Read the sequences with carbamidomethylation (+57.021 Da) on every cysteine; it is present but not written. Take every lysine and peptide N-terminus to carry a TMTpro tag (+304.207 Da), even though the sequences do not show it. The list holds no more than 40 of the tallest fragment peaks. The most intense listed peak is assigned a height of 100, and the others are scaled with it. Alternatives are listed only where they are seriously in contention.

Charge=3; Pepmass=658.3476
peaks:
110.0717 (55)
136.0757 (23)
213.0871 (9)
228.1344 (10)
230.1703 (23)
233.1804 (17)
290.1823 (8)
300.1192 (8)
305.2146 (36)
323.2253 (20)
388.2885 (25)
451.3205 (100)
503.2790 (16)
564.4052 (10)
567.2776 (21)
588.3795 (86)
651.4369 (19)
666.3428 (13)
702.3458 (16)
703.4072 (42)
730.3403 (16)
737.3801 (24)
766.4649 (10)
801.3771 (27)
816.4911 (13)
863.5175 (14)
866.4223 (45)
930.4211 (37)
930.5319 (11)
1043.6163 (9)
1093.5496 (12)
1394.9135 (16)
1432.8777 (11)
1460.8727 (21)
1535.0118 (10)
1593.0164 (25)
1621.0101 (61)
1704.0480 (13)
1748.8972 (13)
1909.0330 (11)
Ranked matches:
#1 M(ox)DYAEINIDHK | confident, 99%
PTMs: oxidation on M1
Elemental formula: C74[13C]14H139N17[15N]4O27S
Monoisotopic mass: 1972.0221 Da
Share of listed intensity explained: 64%
Cleavages seen: 9 of 10
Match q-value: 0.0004
Protein: Vigilin (HDLBP, A0A9F3W0T1)
Precursor neutral mass: 1972.021 Da
Residues the ladder does not order: M1-D2
Fragment ions: 451.3205 [y1], 588.3795 [y2], 703.4072 [y3], 816.4911 [y4], 930.5319 [y5], 1043.6163 [y6], 567.2776 [b2], 730.3403 [b3], 801.3771 [b4], 930.4211 [b5], 503.2790 [b2-CH4SO], 666.3428 [b3-CH4SO], 737.3801 [b4-CH4SO], 866.4223 [b5-CH4SO], 1093.5496 [b7-CH4SO], 702.3458 [a3], 228.1344 [internal IN], 110.0717 [immonium H], 136.0757 [immonium Y], 305.2146 [intact tag]

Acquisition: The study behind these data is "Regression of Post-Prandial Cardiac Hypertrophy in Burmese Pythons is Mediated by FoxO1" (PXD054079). Material from Python bivittatus was analysed. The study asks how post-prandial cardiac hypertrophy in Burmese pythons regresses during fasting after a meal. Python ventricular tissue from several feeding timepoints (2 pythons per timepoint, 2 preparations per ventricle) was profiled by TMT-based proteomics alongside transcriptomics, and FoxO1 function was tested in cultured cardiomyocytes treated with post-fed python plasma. The peptides result from digestion with trypsin. Mass spectrometer: Q Exactive HF-X. Multiply charged fragments may be listed at their singly charged m/z, since the data were charge-deconvoluted.